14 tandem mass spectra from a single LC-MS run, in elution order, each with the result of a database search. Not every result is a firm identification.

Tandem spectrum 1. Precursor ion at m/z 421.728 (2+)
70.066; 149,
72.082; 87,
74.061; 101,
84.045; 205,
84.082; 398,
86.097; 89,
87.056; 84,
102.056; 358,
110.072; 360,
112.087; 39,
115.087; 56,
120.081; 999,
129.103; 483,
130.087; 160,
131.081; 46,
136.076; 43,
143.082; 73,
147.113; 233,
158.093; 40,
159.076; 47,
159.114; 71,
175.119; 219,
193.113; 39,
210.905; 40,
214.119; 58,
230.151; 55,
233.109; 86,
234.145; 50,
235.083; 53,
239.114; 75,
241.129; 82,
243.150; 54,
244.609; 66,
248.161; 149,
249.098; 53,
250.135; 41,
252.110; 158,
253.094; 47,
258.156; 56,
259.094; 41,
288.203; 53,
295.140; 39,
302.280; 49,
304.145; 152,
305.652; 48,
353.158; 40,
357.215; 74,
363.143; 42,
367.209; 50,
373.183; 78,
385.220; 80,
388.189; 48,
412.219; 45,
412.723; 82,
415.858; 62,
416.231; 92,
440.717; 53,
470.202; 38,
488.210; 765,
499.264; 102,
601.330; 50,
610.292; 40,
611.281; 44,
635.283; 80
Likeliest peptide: no reliable match
Several fragments fit a peptide of similar m/z: TRDDFENHTK/3 at m/z 421.53, with 147.113 = y1 | 248.161 = y2 | 258.156 = b2 | 373.183 = b3 | 385.220 = y3 | 488.210 = b4 | 499.264 = y4 | 635.283 = b5

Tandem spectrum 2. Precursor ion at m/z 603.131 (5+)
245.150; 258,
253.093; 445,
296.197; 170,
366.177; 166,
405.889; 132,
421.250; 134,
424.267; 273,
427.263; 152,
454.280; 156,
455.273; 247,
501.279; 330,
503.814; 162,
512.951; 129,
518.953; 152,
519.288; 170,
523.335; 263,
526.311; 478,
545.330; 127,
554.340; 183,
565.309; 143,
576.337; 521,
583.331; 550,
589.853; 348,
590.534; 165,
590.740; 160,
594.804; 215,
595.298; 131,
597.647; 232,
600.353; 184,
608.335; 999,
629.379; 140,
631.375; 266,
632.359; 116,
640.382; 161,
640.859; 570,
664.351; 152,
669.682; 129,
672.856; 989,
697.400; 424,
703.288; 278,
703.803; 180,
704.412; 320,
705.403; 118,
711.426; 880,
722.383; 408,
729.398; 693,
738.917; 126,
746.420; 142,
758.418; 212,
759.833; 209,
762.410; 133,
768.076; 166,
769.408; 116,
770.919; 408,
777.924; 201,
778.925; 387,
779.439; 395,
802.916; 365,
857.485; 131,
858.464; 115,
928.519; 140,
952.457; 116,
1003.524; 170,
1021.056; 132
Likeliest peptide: RANIAGKPVVTATQM(+15.99)LESM(+15.99)IKNPRPTR
Est. probability: 99%
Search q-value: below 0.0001
Peak identities: 608.335 = y10²⁺ | 672.856 = y11²⁺ | 711.426 = b7 | 729.398 = y12²⁺ | 640.859 = y11-CH4SO²⁺ | 583.331 = b6 | 576.337 = y10-CH4SO²⁺ | 526.311 = b5 | 697.400 = y12-CH4SO²⁺ | 770.919 = y13-CH4SO²⁺ | 802.916 = y13²⁺ | 589.853 = b12²⁺ | 704.412 = b14²⁺ | 631.375 = b13-H2O²⁺ | 455.273 = b4 | 777.924 = b15²⁺ | 554.340 = b11²⁺ | 519.288 = b15³⁺ iso1 | 1003.524 = y17²⁺ | 296.197 = PVV internal | 503.814 = b10²⁺ | 640.382 = b13²⁺ | 454.280 = b9²⁺ | 518.953 = b15³⁺ | 664.351 = y11-NH3²⁺ | 405.889 = y10³⁺ | 545.330 = b11-H2O²⁺ | 769.408 = b15-NH3²⁺

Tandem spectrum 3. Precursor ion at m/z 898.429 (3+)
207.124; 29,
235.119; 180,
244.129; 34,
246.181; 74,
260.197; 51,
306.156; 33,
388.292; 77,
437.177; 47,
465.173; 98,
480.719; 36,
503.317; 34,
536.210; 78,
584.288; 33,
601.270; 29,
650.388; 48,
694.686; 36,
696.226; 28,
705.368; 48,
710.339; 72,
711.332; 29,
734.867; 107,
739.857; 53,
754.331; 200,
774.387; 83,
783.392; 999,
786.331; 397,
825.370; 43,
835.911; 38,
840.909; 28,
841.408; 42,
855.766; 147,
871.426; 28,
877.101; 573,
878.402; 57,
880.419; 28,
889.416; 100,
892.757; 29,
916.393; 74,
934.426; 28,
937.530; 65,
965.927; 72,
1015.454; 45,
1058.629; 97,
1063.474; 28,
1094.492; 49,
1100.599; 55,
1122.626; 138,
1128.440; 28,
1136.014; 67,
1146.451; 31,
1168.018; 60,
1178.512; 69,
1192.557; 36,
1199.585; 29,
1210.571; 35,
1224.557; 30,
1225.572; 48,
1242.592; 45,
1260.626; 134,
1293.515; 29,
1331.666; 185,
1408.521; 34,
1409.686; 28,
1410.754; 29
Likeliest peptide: GYFEDRRPSSNM(+15.99)DPYVVTGM(+15.99)IVK
Est. probability: 90%
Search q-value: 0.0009
Peak identities: 877.101 = parent-CH4SO³⁺ | 786.331 = b13²⁺ | 1122.626 = y10 | 1058.629 = y10-CH4SO | 246.181 = y2 | 916.393 = b15²⁺ | 965.927 = b16²⁺ | 1178.512 = b10-NH3 | 1168.018 = b20²⁺ | 1094.492 = b19²⁺ | 1015.454 = b17²⁺ | 1224.557 = b21²⁺ | 892.757 = parent-NH3³⁺
Likely also present: DDPHAC(+57.02)YSTVFDKLK/2 at m/z 898.42, with 260.197 = y2 | 388.292 = y3 | 465.173 = b4 | 503.317 = y4 | 536.210 = b5 | 650.388 = y5 | 1100.599 = y9 | 1146.451 = b10 | 1260.626 = y10 | 1331.666 = y11

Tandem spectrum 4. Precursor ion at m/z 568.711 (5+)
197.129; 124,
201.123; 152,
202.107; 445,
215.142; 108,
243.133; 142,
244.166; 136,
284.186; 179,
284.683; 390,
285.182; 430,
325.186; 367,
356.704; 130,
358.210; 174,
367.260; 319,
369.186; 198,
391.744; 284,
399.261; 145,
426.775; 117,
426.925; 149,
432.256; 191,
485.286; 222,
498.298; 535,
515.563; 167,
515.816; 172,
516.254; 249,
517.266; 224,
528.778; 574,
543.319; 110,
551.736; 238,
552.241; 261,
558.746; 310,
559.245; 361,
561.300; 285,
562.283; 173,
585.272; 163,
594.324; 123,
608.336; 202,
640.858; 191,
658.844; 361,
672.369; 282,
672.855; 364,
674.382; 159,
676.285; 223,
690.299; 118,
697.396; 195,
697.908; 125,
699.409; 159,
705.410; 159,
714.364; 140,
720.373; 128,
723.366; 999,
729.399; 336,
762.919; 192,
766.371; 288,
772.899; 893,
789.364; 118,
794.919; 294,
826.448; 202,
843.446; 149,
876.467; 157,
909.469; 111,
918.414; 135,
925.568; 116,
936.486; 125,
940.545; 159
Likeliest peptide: ANIAGKPVVTATQMLESM(+15.99)IKNPRPTR
Est. probability: 60%
Peak identities: 672.855 = y11²⁺ | 729.399 = y12²⁺ | 794.919 = y13²⁺ | 608.336 = y10²⁺ | 697.396 = y12-CH4SO²⁺ | 762.919 = y13-CH4SO²⁺ | 640.858 = y11-CH4SO²⁺ | 936.486 = y16-NH3²⁺ | 909.469 = y15²⁺

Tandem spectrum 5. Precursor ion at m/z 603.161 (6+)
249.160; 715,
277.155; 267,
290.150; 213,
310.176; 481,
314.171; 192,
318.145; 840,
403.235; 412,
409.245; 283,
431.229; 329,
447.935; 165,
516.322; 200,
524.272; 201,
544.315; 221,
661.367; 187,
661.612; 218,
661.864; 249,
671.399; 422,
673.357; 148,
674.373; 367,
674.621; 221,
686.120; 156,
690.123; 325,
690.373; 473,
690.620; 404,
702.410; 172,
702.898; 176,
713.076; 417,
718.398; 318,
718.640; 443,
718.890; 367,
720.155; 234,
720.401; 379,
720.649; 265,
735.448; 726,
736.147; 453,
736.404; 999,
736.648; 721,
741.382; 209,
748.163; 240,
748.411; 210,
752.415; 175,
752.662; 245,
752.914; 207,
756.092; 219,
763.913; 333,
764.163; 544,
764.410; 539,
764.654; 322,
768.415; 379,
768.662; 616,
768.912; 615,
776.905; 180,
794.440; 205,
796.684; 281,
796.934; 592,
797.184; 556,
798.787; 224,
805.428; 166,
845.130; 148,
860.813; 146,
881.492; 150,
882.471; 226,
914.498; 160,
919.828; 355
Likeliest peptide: GPYLLEALDTM(+15.99)KEPTRPTDKPLRLPLQDVYK
Est. probability: 90%
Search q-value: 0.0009
Peak identities: 318.145 = b3 | 735.448 = y12²⁺ | 310.176 = y2 | 671.399 = y11²⁺ | 713.076 = y18³⁺ | 403.235 = a4 | 919.828 = y23³⁺ | 431.229 = b4 | 409.245 = y3 | 798.787 = y20³⁺ | 544.315 = b5 | 756.092 = y19³⁺ | 290.150 = a3 | 524.272 = y4 | 516.322 = a5 | 314.171 = LEA internal | 447.935 = y11³⁺ | 881.492 = y22³⁺ | 673.357 = b6

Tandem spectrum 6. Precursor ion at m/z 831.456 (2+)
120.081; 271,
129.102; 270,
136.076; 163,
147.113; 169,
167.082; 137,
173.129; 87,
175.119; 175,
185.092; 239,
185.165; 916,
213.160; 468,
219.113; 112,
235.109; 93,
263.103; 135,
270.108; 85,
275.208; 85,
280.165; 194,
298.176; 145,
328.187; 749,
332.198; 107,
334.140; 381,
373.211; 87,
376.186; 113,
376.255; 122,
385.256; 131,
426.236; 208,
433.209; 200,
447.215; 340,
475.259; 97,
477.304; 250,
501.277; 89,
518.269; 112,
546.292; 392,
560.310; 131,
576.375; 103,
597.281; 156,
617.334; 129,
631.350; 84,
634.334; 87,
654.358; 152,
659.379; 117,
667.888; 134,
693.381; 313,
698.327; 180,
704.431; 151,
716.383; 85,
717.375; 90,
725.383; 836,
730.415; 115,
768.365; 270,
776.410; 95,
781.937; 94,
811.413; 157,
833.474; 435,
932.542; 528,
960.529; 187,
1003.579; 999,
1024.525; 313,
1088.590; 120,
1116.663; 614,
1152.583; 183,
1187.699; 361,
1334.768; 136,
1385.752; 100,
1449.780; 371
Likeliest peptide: VIPELNGKLTGMSFR
Est. probability: 75%
Peak identities: 185.165 = a2 | 725.383 = y13²⁺ | 213.160 = b2 | 120.081 = imm F | 698.327 = y6 | 175.119 = y1 | 811.413 = y7 | 597.281 = y5 | 716.383 = y13-H2O²⁺
Likely also present: VLDFALAVEQVTTKK/2 at m/z 831.48, with 147.113 = y1 | 275.208 = y2 | 328.187 = b3 | 376.255 = y3 | 477.304 = y4 | 546.292 = b5 | 576.375 = y5 | 659.379 = b6 | 704.431 = y6 | 730.415 = b7 | 833.474 = y7 | 932.542 = y8 | 1003.579 = y9 | 1116.663 = y10 | 1187.699 = y11 | 1334.768 = y12

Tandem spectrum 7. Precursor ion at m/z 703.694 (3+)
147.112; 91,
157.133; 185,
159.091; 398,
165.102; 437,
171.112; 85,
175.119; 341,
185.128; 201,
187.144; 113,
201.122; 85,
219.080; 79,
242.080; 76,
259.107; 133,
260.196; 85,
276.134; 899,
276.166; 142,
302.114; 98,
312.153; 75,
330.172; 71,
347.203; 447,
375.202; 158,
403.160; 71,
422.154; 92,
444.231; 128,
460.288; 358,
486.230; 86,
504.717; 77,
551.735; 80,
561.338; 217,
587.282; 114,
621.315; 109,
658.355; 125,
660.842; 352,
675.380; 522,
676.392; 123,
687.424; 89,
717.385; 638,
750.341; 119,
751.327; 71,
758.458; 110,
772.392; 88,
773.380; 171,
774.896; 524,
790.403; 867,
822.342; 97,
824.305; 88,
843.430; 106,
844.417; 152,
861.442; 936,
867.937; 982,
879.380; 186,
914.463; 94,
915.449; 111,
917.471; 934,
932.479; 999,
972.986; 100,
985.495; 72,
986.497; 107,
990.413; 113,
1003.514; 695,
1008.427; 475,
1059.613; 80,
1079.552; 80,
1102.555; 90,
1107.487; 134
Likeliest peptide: FQVWDLGGQTSIRPYWR
Est. probability: 90%
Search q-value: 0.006
Peak identities: 867.937 = y14²⁺ | 917.471 = y15²⁺ | 276.134 = b2 | 717.385 = y12²⁺ | 774.896 = y13²⁺ | 159.091 = imm W | 660.842 = y11²⁺ | 175.119 = y1 | 375.202 = b3 | 259.107 = b2-NH3 | 621.315 = y4 | 972.986 = y16-NH3²⁺
Likely also present: LAWDTYEEVAAADNTIATR/3 at m/z 704.01, with 185.128 = b2 | 276.166 = y2 | 347.203 = y3 | 460.288 = y4 | 486.230 = b4 | 561.338 = y5 | 587.282 = b5 | 675.380 = y6 | 750.341 = b6 | 790.403 = y7 | 861.442 = y8 | 879.380 = b7 | 932.479 = y9 | 1003.514 = y10 | 1008.427 = b8

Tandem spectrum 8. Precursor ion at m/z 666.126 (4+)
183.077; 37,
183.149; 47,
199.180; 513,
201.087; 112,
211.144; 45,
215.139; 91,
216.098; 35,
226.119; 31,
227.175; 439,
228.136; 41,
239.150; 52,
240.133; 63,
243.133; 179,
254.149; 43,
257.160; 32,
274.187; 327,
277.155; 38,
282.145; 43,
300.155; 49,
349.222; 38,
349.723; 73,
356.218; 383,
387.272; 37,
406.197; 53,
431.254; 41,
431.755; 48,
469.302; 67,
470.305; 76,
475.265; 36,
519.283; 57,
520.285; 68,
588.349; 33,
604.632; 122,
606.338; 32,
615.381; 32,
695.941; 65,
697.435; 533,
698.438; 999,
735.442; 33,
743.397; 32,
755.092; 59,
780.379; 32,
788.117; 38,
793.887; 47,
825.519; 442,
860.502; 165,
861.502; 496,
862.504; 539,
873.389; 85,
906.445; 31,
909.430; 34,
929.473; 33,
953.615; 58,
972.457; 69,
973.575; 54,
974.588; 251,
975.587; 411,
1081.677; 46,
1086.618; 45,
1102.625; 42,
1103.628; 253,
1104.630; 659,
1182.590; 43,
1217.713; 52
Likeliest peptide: EAVVGEGTHFMIPIVQKPIIIDVR
Est. probability: 90%
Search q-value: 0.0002
Peak identities: 825.519 = y7 | 274.187 = y2 | 1103.628 = y19²⁺ | 201.087 = b2 | 695.941 = y12²⁺ | 755.092 = y20³⁺ | 953.615 = y8 | 300.155 = b3 | 1081.677 = y9 | 282.145 = b3-H2O | 788.117 = y21³⁺ | 183.077 = b2-H2O | 257.160 = y2-NH3 | 615.381 = y5
Likely also present: LLELYPNVLVR/2 at m/z 664.90, with 227.175 = b2 | 356.218 = b3 | 387.272 = y3 | 469.302 = b4 | 697.435 = y6 | 860.502 = y7 | 1102.625 = y9

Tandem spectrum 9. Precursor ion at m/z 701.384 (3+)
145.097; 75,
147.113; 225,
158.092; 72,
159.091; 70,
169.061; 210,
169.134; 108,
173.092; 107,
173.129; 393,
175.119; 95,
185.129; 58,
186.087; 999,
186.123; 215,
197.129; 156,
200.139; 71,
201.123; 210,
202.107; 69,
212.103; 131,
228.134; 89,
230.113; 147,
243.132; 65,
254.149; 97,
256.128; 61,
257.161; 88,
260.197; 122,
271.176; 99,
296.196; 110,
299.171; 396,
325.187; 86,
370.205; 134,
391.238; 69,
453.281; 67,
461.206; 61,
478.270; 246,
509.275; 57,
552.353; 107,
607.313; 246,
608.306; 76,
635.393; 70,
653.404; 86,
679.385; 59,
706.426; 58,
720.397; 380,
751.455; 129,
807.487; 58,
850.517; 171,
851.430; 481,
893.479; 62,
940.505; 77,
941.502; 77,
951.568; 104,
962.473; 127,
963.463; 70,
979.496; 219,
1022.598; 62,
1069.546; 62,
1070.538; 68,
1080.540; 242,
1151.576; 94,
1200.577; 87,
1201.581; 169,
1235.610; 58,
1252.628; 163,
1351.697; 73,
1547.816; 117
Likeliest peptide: ANIAGKPVVTATQMLESMIK
Est. probability: 99%
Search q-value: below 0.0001
Peak identities: 186.087 = b2 | 851.430 = y7 | 299.171 = b3 | 173.129 = VT-CO internal | 720.397 = y6 | 478.270 = y4 | 607.313 = y5 | 1080.540 = y9 | 147.113 = y1 | 979.496 = y8 | 186.123 = GK internal | 169.061 = b2-NH3 | 201.123 = VT internal | 850.517 = b9 | 1252.628 = y11 | 197.129 = PV internal | 230.113 = TQ internal | 370.205 = b4 | 212.103 = TQ-H2O internal | 962.473 = y8-NH3 | 260.197 = y2 | 1547.816 = y14 | 296.196 = PVV internal | 169.134 = PV-CO internal | 173.092 = TA internal | 951.568 = b10 | 271.176 = a3 | 1151.576 = y10 | 228.134 = NI internal | 257.161 = AGK internal | 145.097 = TA-CO internal | 1351.697 = y12 | 158.092 = a2 | 200.139 = NI-CO internal | 391.238 = y3 | 243.132 = LE internal | 893.479 = y17-H2O²⁺ | 1022.598 = b11 | 461.206 = MLES internal | 1235.610 = y11-NH3 | 185.129 = IA internal

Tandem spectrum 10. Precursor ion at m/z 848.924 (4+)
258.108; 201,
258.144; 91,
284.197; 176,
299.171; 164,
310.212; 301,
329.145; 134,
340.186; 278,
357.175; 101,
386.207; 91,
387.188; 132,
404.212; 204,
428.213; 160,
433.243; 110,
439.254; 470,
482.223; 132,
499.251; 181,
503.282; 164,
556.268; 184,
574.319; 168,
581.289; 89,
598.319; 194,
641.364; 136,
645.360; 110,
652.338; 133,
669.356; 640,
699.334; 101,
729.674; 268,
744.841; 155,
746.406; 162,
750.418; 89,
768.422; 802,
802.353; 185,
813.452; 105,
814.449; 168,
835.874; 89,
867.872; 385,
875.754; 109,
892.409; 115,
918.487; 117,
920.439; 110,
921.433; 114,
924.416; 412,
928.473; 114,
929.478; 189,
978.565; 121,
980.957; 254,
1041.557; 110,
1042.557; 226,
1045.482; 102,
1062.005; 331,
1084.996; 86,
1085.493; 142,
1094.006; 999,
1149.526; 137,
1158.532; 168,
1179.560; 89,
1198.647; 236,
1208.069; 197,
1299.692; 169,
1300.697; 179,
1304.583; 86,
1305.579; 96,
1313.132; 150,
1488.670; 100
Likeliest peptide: AVQEAGLVPIVEPEILMDGDHNM(+15.99)ATTAAVQEK
Est. probability: 99%
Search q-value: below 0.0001
Peak identities: 1094.006 = y20²⁺ | 768.422 = b8 | 669.356 = b7 | 439.254 = PIVE internal | 924.416 = y17²⁺ | 867.872 = y16²⁺ | 1062.005 = y20-CH4SO²⁺ | 310.212 = LVP internal | 340.186 = PEI internal | 729.674 = y20³⁺ | 980.957 = y18²⁺ | 404.212 = y3 | 258.108 = QE internal | 1208.069 = y22²⁺ | 802.353 = y15²⁺ | 556.268 = b6 | 499.251 = b5 | 1158.532 = y21²⁺ | 574.319 = y5 | 503.282 = y4 | 299.171 = b3 | 746.406 = y7 | 428.213 = b4 | 744.841 = y14²⁺ | 1313.132 = y24²⁺ | 1085.493 = y20-NH3²⁺ | 1149.526 = y21-H2O²⁺ | 641.364 = a7 | 329.145 = QEA internal | 387.188 = y3-NH3 | 482.223 = b5-NH3 | 978.565 = b10 | 918.487 = y9 | 645.360 = y6 | 875.754 = y24³⁺ | 1045.482 = y19²⁺ | 699.334 = PEILMD internal | 357.175 = VQE internal | 1488.670 = y14 | 258.144 = y2-H2O | 386.207 = y3-H2O | 750.418 = b8-H2O | 581.289 = y11-H2O²⁺ | 835.874 = y16-CH4SO²⁺ | 1179.560 = y11 | 1084.996 = y20-H2O²⁺

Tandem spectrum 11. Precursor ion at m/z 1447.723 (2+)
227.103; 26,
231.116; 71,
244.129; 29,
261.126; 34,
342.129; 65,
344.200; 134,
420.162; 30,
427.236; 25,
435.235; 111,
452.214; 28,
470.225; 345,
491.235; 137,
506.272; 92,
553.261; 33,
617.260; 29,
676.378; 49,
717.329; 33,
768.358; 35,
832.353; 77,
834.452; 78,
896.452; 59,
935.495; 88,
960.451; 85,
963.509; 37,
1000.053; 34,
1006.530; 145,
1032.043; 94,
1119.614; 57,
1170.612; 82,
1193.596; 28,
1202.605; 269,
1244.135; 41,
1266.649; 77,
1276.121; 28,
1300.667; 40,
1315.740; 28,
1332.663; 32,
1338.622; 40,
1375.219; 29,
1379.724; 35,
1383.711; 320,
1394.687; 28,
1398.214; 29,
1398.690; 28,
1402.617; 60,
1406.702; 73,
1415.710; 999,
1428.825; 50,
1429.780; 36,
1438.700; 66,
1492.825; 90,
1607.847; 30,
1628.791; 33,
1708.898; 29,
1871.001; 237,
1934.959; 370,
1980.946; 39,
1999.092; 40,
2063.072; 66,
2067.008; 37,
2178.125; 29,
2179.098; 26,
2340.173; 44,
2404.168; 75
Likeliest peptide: VMLM(+15.99)PEDKPETDLIM(+15.99)IATGTGIAPYR
Est. probability: 99%
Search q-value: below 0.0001
Peak identities: 470.225 = PEDK internal | 1202.605 = y22²⁺ | 1006.530 = y10 | 491.235 = b4 | 344.200 = b3 | 435.235 = y3 | 1032.043 = y19²⁺ | 506.272 = y4 | 1492.825 = y14 | 935.495 = y9 | 960.451 = b8 | 1170.612 = y22-CH4SO²⁺ | 834.452 = y8 | 1266.649 = y12 | 832.353 = b7 | 231.116 = b2 | 1438.700 = parent-H2O²⁺ | 2063.072 = y19 | 342.129 = PED internal | 1402.617 = b12 | 896.452 = b8-CH4SO | 1119.614 = y11 | 1428.825 = y14-CH4SO | 676.378 = y6 | 1300.667 = y24-CH4SO²⁺ | 1999.092 = y19-CH4SO | 1338.622 = b12-CH4SO | 768.358 = b7-CH4SO | 1379.724 = y13 | 261.126 = LM(+15.99) internal | 717.329 = b6 | 1628.791 = b14 | 1332.663 = y24²⁺ | 1607.847 = y15 | 244.129 = DK internal | 2178.125 = y20 | 1708.898 = y16 | 1276.121 = y23²⁺ | 1315.740 = y13-CH4SO | 1193.596 = y22-H2O²⁺ | 227.103 = PE internal | 427.236 = b4-CH4SO

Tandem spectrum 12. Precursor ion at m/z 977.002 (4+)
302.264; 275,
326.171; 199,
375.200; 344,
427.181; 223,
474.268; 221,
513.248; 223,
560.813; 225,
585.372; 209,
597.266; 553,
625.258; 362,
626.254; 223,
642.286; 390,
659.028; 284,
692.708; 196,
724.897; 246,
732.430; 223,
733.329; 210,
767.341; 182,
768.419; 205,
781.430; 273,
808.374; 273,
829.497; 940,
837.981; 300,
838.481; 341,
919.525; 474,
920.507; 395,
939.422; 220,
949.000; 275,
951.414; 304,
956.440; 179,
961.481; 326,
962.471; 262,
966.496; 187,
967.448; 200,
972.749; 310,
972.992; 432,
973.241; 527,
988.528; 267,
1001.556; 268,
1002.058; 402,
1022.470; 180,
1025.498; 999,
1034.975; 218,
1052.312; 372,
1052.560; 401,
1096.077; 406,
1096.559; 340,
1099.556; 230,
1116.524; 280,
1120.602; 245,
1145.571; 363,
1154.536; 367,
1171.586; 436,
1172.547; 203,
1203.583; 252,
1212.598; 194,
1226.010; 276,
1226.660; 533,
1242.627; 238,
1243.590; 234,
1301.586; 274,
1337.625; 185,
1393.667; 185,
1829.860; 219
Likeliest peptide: DAINEAMRDWVTNVVDTHYLIGSAIGPHPFPTIVR
Est. probability: 90%
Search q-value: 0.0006
Peak identities: 829.497 = y7 | 973.241 = parent-NH3⁴⁺ iso2 | 919.525 = y17²⁺ | 972.992 = parent-NH3⁴⁺ iso1 | 1096.077 = y20²⁺ | 642.286 = b11-H2O²⁺ | 838.481 = y16²⁺ iso1 | 972.749 = parent-NH3⁴⁺ | 837.981 = y16²⁺ | 659.028 = y18³⁺ | 1301.586 = b11 | 781.430 = y15²⁺ | 808.374 = b14²⁺ | 724.897 = y14²⁺ | 1120.602 = y10 | 560.813 = y10²⁺ | 732.430 = y6 | 1829.860 = b16 | 585.372 = y5 | 1172.547 = b20²⁺ | 692.708 = y19³⁺

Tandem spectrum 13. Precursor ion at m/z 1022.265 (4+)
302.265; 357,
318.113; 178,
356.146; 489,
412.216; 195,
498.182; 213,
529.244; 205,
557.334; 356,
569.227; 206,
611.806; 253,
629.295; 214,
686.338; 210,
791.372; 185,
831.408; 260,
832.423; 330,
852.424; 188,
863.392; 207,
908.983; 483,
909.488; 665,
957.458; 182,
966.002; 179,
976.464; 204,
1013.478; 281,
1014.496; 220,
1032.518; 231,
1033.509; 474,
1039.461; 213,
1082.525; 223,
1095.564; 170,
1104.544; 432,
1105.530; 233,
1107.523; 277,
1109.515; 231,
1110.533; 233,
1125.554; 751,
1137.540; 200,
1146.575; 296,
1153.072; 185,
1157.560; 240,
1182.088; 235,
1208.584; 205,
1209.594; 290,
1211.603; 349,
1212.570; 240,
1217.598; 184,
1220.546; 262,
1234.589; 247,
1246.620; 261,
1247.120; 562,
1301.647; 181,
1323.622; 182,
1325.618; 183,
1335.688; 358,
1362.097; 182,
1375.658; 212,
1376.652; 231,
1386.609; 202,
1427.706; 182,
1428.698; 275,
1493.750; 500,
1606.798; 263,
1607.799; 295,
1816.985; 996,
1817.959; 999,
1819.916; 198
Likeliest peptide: LAITGTPNQDNPLMEGAAGTAM(+15.99)VPILGLDVWEHAYYLK
Est. probability: 55%
Peak identities: 1816.985 = y15 | 1125.554 = b11 | 909.488 = y15²⁺ iso1 | 1493.750 = y12 | 908.983 = y15²⁺ | 1335.688 = b13 | 557.334 = b6 | 1146.575 = y20²⁺ | 1607.799 = y13 iso1 | 1107.523 = b11-H2O | 1606.798 = y13 | 1182.088 = y21²⁺ | 569.227 = PNQDN internal | 1323.622 = y10 | 1301.647 = y24-H2O²⁺ | 318.113 = MEG internal

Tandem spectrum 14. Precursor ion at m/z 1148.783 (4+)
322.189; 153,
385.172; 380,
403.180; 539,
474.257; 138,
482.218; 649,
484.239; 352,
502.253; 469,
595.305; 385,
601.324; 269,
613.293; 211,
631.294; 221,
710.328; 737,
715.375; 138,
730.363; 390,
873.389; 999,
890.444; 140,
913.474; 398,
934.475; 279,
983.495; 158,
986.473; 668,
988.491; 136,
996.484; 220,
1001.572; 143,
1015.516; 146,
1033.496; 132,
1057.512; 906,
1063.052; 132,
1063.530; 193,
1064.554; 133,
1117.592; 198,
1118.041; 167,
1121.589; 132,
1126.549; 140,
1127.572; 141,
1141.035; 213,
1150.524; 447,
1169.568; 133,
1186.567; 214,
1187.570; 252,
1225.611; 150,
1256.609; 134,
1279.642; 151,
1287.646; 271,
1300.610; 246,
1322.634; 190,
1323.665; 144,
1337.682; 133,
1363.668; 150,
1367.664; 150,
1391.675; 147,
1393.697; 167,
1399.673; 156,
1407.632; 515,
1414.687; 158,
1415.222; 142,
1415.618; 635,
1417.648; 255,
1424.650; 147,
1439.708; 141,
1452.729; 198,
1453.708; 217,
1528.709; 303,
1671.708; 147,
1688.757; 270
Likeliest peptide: VSDTVVEPYNATLSVHQLVENADQC(+57.02)FM(+15.99)LDNEALYDIC(+57.02)FR
Est. probability: 90%
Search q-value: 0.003
Peak identities: 873.389 = y6 | 1057.512 = y8 | 710.328 = y5 | 986.473 = y7 | 482.218 = y3 | 1415.618 = y11 | 403.180 = b4 | 502.253 = b5 | 730.363 = b7 | 595.305 = y4 | 385.172 = b4-H2O | 484.239 = b5-H2O | 1528.709 = y12 | 601.324 = b6 | 1187.570 = y9 iso1 | 1300.610 = y10 | 1186.567 = y9 | 322.189 = y2 | 474.257 = a5

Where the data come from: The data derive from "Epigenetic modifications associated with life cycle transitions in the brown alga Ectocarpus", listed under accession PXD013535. This one is from Ectocarpus siliculosus. Recorded for this sample: strain: Ec32; material: histones from isolated nuclei; extract: acid-extracted histones, SDS-PAGE gel band, protease digest. Proteins were cut into peptides with trypsin. Setup: Q Exactive HF-X, HCD.